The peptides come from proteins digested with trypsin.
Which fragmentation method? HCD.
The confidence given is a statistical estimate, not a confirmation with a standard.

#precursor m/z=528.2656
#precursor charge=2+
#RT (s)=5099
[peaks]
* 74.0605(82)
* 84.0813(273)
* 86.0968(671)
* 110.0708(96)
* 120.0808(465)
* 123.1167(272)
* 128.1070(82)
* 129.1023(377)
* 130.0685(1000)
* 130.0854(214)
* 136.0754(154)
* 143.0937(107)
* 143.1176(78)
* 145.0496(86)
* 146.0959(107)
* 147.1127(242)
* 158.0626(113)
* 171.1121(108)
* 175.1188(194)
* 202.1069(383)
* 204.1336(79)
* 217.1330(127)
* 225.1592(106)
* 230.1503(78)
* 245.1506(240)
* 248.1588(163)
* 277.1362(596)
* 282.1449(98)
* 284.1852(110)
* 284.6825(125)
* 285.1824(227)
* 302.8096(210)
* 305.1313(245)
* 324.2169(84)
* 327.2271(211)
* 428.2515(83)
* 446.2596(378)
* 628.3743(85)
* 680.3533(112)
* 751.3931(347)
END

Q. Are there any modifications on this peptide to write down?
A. Yes. What should be reported: an acetaldehyde adduct on the N-terminus.

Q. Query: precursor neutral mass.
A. 1054.517 Da = 2 × (m/z − 1.00728).

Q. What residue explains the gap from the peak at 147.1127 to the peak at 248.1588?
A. Measured gap 101.0461 versus residue mass 101.0477: a match to threonine (T).

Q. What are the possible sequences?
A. [+26.0157]-MFASFPTTK
Conf.: 85%
Close rivals: none of these (confidence 15%)

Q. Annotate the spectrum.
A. {"147.1127": "y1", "248.1588": "y2", "446.2596": "y4", "680.3533": "y6", "751.3931": "y7", "158.0626": "b1", "305.1313": "b2", "129.1023": "y1-H2O", "130.0854": "y1-NH3", "230.1503": "y2-H2O", "428.2515": "y4-H2O", "130.0685": "a1", "277.1362": "a2", "74.0605": "Imm-T", "84.0813": "Imm-K-NH3", "120.0808": "Imm-F"}

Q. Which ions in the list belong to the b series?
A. b1 and b2.

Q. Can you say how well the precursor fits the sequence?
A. A theoretical m/z of 528.2652 puts the error at +0.8 ppm.

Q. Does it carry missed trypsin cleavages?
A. Count: 0.

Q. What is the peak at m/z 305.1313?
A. The peak at m/z 305.1313 comes from b2, that is, the first 2 residues (MF), charge 1+.